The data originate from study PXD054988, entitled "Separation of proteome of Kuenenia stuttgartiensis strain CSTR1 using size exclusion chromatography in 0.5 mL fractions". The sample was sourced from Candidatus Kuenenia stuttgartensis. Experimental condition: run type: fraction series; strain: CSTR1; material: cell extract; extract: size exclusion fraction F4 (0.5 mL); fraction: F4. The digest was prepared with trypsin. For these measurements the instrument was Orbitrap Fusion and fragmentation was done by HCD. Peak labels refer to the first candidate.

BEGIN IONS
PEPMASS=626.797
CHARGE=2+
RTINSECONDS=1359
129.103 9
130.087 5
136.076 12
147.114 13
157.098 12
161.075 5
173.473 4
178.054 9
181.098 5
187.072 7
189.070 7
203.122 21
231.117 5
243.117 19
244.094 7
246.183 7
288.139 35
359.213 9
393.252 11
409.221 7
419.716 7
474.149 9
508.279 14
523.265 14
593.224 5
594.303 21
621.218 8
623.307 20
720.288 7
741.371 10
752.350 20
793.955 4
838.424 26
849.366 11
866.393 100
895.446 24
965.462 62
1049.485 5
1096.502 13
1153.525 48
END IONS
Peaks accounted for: {"a2": 129.103, "y1-NH3": 130.087, "y1": 147.114, "b2": 157.098, "int(GM-CO)": 161.075, "int(GM)": 189.070, "int(MV-CO)": 203.122, "int(MV)": 231.117, "y2": 246.183, "b3": 288.139, "y3": 393.252, "int(NEDD)": 474.149, "y4": 508.279, "y5": 623.307, "y6": 752.350, "y7-NH3": 849.366, "y7": 866.393, "y8": 965.462, "y9": 1096.502, "y10": 1153.525}
Candidate: VGMVNEDDFVK, confident, 99%
Chemical formula: C54H85N13O19S | Calculated monoisotopic mass: 1251.5805 Da | Matched intensity: 67% | Backbone bonds with an ion: 10 of 10 | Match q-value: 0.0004 | Organism: Kuenenia stuttgartiensis | Order not shown by the fragments: none
Looks chimeric with: ADGNGPFANSFR (2+, m/z 626.79): b2 187.072, b3 244.094, y3 409.221, y4 523.265, y5 594.303, y6 741.371, y7 838.424, y8 895.446